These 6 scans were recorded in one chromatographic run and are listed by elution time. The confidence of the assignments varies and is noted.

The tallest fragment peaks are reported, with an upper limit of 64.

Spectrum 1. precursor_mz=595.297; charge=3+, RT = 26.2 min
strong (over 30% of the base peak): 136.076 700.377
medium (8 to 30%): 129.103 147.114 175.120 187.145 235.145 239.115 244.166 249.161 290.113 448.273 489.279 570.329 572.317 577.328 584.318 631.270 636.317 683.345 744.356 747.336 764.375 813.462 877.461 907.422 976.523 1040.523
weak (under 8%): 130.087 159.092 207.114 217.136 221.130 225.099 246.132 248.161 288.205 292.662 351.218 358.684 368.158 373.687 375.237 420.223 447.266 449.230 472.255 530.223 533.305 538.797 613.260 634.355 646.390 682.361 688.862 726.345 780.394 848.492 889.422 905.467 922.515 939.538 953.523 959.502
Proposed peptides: {"DN(deam)GKNTLYLQM(ox)NSLR": "85%", "DNGKN(deam)TLYLQM(ox)NSLR": "10%"}
Calculated monoisotopic mass: 1782.8570 Da
Fragment ions for the first candidate: immonium Y = 136.076 | y6-CH4SO = 700.377 | y6 = 764.375 | y5-CH4SO = 572.317 | y5 = 636.317 | b7 = 744.356 | y7-CH4SO = 813.462 | b8 = 907.422 | y1 = 175.120 | y4 = 489.279 | b6 = 631.270 | y7 = 877.461 | y8-CH4SO = 976.523 | y8 = 1040.523 | b7-H2O = 726.345 | y6-H2O++ = 373.687 | y3 = 375.237 | b6-H2O = 613.260 | b5 = 530.223 | y4-NH3 = 472.255 | y2 = 288.205

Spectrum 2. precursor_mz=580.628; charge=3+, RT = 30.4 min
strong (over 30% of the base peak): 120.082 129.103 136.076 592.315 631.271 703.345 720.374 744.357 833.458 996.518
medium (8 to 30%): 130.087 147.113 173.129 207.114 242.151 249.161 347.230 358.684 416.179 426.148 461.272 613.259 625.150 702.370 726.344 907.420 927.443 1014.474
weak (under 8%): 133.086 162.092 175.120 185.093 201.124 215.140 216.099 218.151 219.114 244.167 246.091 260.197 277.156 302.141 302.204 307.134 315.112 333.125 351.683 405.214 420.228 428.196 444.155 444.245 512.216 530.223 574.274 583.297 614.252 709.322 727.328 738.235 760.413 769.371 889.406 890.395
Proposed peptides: {"DN(deam)GKNTLYLQMNSLK": "95%"}
Calculated monoisotopic mass: 1738.8560 Da
Fragment ions: immonium Y = 136.076 | y5 = 592.315 | y6 = 720.374 | y1-H2O = 129.103 | y7 = 833.458 | b7 = 744.357 | y6-NH3 = 703.345 | b6 = 631.271 | y8 = 996.518 | y1 = 147.113 | b8 = 907.420 | int LY-CO = 249.161 | y4 = 461.272 | y1-NH3 = 130.087 | b6-H2O = 613.259 | y3 = 347.230 | b4 = 416.179 | y6-H2O = 702.370 | b7-H2O = 726.344 | int SL-CO = 173.129 | int LQ = 242.151 | b7-NH3 = 727.328 | int MNS = 333.125 | int SL = 201.124 | int TL = 215.140 | b5 = 530.223 | y4-NH3 = 444.245 | int MN = 246.091 | b5-H2O = 512.216 | b8-NH3 = 890.395 | y2 = 260.197 | b8-H2O = 889.406 | int MNS-H2O = 315.112 | int YLQ = 405.214 | y6-H2O++ = 351.683 | b6-H2O++ = 307.134 | int NT = 216.099 | int LY = 277.156

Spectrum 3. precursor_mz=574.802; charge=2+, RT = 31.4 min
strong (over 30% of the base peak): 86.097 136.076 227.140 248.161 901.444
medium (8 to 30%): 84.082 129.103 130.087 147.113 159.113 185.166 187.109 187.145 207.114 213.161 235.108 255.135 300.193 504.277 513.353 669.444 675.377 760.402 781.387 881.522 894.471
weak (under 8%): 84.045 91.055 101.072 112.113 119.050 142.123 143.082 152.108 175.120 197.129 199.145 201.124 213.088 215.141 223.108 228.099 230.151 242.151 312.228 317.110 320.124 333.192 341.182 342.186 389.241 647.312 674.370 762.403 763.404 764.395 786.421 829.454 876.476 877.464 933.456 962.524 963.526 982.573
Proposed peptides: {"(+26)-DLLFRDDTK": "80%"}
Fragment ions: immonium L/I = 86.097 | a2 = 227.140 | b7 = 901.444 | y2 = 248.161 | y1-H2O = 129.103 | immonium K-NH3 = 84.082 | b2 = 255.135 | y7 = 894.471 | y1 = 147.113 | y6 = 781.387 | y1-NH3 = 130.087 | y8++ = 504.277 | y2-H2O = 230.151 | b6 = 786.421

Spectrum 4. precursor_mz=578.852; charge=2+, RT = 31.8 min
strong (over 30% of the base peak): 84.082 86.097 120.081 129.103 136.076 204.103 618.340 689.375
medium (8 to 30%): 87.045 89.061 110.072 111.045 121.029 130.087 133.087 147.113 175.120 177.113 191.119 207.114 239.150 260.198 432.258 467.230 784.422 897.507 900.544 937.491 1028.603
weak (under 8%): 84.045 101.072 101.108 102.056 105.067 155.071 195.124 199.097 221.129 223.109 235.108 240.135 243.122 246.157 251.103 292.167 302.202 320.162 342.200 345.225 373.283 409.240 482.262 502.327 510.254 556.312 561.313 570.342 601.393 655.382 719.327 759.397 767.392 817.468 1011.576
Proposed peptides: {"KQS(fo)ALVELLK": "85%"}
Calculated monoisotopic mass: 1155.6863 Da
Fragment ions: immonium K-NH3 = 84.082 | y1-H2O = 129.103 | immonium L/I = 86.097 | y1 = 147.113 | y1-NH3 = 130.087 | y8 = 900.544 | y2 = 260.198 | y9 = 1028.603 | b7 = 784.422 | b8 = 897.507 | b2-H2O = 239.150 | y3 = 373.283 | immonium Q = 101.072 | immonium E = 102.056 | b2-NH3 = 240.135 | immonium E-H2O = 84.045 | y4 = 502.327 | p-NH3++ = 570.342 | y9-NH3 = 1011.576 | b6 = 655.382 | y5 = 601.393 | a1 = 101.108 | b5 = 556.312 | b7-NH3 = 767.392

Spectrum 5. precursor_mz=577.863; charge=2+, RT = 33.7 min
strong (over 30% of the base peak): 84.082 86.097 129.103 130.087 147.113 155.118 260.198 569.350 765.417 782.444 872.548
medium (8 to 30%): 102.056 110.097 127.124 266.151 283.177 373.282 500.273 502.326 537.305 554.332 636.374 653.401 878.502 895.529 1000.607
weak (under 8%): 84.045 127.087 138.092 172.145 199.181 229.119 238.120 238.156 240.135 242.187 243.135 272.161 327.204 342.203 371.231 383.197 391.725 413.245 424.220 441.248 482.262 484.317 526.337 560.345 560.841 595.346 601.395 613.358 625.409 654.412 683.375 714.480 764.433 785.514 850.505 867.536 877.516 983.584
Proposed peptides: {"(+26)-KQSALVELLK": "90%"}
Calculated monoisotopic mass: 1153.7071 Da
Fragment ions: immonium L/I = 86.097 | y1 = 147.113 | b1 = 155.118 | immonium K-NH3 = 84.082 | b7 = 782.444 | p-NH3++ = 569.350 | y1-H2O = 129.103 | y2 = 260.198 | b7-NH3 = 765.417 | y1-NH3 = 130.087 | y8 = 872.548 | a1 = 127.124 | b5 = 554.332 | b6 = 653.401 | b8 = 895.529 | y3 = 373.282 | b5-NH3 = 537.305 | b6-NH3 = 636.374 | immonium E = 102.056 | b8-NH3 = 878.502 | b2-NH3 = 266.151 | b2 = 283.177 | y4 = 502.326 | y9 = 1000.607 | y5 = 601.395 | int LVE = 342.203 | b7++ = 391.725 | y9-NH3 = 983.584 | a5 = 526.337 | y2-H2O = 242.187 | b4 = 441.248 | b4-NH3 = 424.220 | y7 = 785.514 | int VE = 229.119 | int SAL = 272.161 | y6 = 714.480 | int SALV = 371.231 | immonium E-H2O = 84.045 | b7-H2O = 764.433 | b6++ = 327.204 | a8 = 867.536 | y4-H2O = 484.317 | int EL = 243.135 | a6 = 625.409 | b8-H2O = 877.516

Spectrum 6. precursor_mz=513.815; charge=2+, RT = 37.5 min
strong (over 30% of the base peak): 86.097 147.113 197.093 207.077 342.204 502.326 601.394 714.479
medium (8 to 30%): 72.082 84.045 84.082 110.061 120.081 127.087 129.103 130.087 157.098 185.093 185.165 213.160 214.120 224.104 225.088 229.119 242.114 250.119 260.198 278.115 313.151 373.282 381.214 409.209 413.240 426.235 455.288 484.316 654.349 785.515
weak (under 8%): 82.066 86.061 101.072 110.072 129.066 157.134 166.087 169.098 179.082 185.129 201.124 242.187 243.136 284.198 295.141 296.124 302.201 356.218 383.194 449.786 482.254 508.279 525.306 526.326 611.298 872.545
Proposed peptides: {"(+26)-QSALVELLK": "90%"}
Calculated monoisotopic mass: 1025.6121 Da
Fragment ions: immonium L/I = 86.097 | y5 = 601.394 | y6 = 714.479 | y1 = 147.113 | y4 = 502.326 | int LVE = 342.204 | y2 = 260.198 | y7 = 785.515 | a1 = 127.087 | y3 = 373.282 | y1-H2O = 129.103 | y1-NH3 = 130.087 | a2 = 214.120 | b2-NH3 = 225.088 | int VE = 229.119 | b2 = 242.114 | b3 = 313.151 | int LVEL = 455.288 | immonium K-NH3 = 84.082 | b4-NH3 = 409.209 | b4 = 426.235 | int ALVE = 413.240 | immonium V = 72.082 | y4-H2O = 484.316 | b2-H2O = 224.104 | b6 = 654.349 | int LV-CO = 185.165 | immonium E-H2O = 84.045 | int LV = 213.160 | b5 = 525.306 | b5-NH3 = 508.279 | immonium Q = 101.072 | y8 = 872.545 | int EL = 243.136 | b3-H2O = 295.141 | b3-NH3 = 296.124 | int VE-CO = 201.124 | int AL-CO = 157.134 | int AL = 185.129 | y2-H2O = 242.187 | int ALV = 284.198 | int ELL = 356.218

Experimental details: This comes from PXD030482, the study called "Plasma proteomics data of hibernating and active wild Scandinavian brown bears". The sample was obtained from Ursus arctos arctos. Plasma proteomics of wild subadult Scandinavian brown bears sampled during hibernation (winter) and in the active state (summer). Paired winter and summer samples from the same bears allow identification of proteins linked to hibernation physiology. The sample: material: blood plasma (EDTA); extract: 50K MWCO filter permeate. The protease here was trypsin. Which instrument and fragmentation? Q Exactive HF and HCD.